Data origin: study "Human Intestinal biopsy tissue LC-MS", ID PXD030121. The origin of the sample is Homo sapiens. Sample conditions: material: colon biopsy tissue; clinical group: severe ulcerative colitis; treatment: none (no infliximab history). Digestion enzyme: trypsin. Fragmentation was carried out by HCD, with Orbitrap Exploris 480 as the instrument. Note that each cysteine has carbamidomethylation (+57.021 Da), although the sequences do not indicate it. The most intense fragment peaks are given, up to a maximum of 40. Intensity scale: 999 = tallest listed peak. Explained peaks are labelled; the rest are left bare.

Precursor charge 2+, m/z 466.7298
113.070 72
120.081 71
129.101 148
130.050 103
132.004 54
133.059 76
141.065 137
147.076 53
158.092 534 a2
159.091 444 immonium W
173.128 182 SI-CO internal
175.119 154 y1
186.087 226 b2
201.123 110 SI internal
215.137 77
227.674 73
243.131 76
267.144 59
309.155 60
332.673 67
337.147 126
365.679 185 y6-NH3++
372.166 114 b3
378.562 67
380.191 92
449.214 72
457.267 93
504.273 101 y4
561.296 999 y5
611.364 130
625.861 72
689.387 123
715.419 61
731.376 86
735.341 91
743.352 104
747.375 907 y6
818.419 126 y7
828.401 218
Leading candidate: NAWGSIER
Est. probability: 0.99
Modified residues: none
Calculated mass: 931.4512 Da
Mass error: -6.6 ppm
Share of listed intensity explained: 62%
Bond coverage: 5 of 7
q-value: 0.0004
Protein match: Very large A-kinase anchor protein (CRYBG3, Q68DQ2)
Species: Homo sapiens
Precursor neutral mass: 931.445 Da
Order not shown by the fragments: S5-E7